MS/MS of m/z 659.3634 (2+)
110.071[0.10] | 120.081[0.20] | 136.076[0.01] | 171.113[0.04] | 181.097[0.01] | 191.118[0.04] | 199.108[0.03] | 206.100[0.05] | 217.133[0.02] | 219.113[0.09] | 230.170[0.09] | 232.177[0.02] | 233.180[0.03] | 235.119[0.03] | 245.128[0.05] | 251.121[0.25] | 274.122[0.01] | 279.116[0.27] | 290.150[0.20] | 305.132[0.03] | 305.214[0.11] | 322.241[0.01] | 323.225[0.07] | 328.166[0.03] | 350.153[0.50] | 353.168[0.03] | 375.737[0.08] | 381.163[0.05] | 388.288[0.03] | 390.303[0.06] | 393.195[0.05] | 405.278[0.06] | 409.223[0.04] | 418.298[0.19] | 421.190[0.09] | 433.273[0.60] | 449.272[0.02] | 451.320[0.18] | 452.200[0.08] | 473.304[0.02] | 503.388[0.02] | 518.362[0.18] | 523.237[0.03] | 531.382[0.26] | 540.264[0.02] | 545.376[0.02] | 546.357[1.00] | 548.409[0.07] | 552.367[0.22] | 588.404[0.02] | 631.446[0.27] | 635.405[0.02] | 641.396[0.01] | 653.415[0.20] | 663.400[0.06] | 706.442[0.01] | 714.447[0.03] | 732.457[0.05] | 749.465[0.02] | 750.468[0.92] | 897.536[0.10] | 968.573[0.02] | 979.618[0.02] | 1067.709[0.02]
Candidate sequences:
- MFAAFPTTK[+304.2071] (confident)
PTMs: a TMTpro tag on K9 | Formula: C56[13C]7H97N11[15N]2O15S | Precursor mass error: -0.1 ppm | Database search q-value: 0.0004 | Observed mass: 1316.712 Da
Peak annotations: immonium F (120.081), internal-PT-CO (171.113), internal-PT-H2O (181.097), internal-FA-CO (191.118), internal-PT (199.108), internal-FP-CO (217.133), internal-FA (219.113), internal-FP (245.128), a2 (251.121), b2 (279.116), internal-FAA (290.150), tag ion (305.214), b3 (350.153), y4++ (375.737), a4 (393.195), b4 (421.190), y5++ (449.272), y1 (451.320), y2 (552.367), y3-H2O (635.405), y3 (653.415), y4-H2O (732.457), y4 (750.468), y5 (897.536), y6 (968.573)

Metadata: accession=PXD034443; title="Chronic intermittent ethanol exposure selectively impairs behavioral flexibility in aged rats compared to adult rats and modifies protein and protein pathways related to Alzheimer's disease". Source species: Rattus norvegicus. The sample: material: hippocampus; time: young adult (8 weeks old at start); tmt mix: ethanol gavage and water gavage rats; fraction: 18. The digesting enzyme was trypsin. MS used: Q Exactive HF.